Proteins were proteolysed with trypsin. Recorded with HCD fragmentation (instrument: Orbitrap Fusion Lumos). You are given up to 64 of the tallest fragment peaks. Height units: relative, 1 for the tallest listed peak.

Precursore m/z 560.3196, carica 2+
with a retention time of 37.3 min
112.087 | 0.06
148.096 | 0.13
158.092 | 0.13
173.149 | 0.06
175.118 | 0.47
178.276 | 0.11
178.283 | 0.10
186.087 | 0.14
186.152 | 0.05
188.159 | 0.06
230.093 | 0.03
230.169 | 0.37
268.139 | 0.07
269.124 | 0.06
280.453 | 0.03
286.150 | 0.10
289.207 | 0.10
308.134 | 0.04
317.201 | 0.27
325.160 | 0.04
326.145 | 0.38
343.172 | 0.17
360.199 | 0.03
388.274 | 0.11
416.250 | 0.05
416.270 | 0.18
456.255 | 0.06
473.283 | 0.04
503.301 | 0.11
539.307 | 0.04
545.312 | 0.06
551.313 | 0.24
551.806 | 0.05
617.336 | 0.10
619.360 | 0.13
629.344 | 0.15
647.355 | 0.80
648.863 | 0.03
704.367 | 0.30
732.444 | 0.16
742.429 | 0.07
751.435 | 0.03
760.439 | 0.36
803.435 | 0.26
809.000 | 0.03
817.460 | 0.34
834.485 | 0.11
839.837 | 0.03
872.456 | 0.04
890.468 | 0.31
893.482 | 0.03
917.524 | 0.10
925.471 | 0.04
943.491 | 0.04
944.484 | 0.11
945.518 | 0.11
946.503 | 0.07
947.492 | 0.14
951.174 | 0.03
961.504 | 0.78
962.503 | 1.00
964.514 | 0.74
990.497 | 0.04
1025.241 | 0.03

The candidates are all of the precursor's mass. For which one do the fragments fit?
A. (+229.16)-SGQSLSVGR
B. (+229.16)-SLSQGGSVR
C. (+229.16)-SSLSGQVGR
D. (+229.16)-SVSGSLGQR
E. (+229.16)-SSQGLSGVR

D, sequence (+229.16)-SVSGSLGQR. The number of matched b and y ions is 4 for A, 4 for B, 4 for C, 13 for D and 4 for E.

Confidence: 99%
Peak identities:
* 112.087 = imm. R-NH3
* 158.092 = y1-NH3
* 175.118 = y1
* 186.087 = GQ internal
* 230.169 = tag ion
* 286.150 = y2-NH3
* 289.207 = a1
* 317.201 = b1
* 343.172 = y3-NH3
* 360.199 = y3
* 388.274 = a2
* 416.270 = b2
* 456.255 = y4-NH3
* 473.283 = y4
* 503.301 = b3
* 551.313 = parent-H2O^2+
* 551.806 = parent-NH3^2+
* 617.336 = y6
* 619.360 = a5
* 629.344 = b5-H2O
* 647.355 = b5
* 704.367 = y7
* 732.444 = a6
* 742.429 = b6-H2O
* 760.439 = b6
* 803.435 = y8
* 817.460 = b7
* 917.524 = a8
* 945.518 = b8